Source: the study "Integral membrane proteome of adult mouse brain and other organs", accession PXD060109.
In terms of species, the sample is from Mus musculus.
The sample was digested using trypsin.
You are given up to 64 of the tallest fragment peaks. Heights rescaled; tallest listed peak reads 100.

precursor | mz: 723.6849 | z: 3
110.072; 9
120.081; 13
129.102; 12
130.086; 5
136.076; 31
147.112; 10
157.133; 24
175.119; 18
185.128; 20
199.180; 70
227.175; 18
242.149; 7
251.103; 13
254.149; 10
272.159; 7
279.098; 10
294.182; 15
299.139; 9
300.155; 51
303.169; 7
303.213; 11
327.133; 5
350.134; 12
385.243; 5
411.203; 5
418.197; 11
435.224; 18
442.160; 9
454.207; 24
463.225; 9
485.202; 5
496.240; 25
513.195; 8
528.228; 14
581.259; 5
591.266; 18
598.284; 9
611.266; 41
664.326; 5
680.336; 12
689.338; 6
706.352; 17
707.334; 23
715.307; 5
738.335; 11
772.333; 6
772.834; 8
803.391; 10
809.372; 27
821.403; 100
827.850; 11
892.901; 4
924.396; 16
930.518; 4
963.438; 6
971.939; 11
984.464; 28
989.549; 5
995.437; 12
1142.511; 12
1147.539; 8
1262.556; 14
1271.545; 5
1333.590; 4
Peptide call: IIGTLQNSAEFADAFHC(+47.98)RK (fairly confident)
Monoisotopic mass: 2168.0321 Da
Cleavages seen: 14 of 18
Protein match: Neprilysin (Mme, Q61391)
Residues: 719-737
Taxon: Mus musculus
Neutral mass: 2168.033 Da
Stretches of unproven order: G3-T4, L5-Q6, S8-A9
Peak assignments:
imm H 110.072
imm F 120.081
y1-H2O+ 129.102
y1-NH3+ 130.086
y1+ 147.112
a2+ 199.180
b2+ 227.175
int. IGT-H2O 254.149
int. IGT 272.159
y2+ 303.213
b4+ 385.243
y3+ 454.207
y4+ 591.266
y12++ 715.307
y5+ 738.335
y13++ 772.333
y13++ isotope 772.834
y6+ 809.372
y14-NH3++ 827.850
y15++ 892.901
y7+ 924.396
y17++ 971.939
y8+ 995.437
y9+ 1142.511
y10+ 1271.545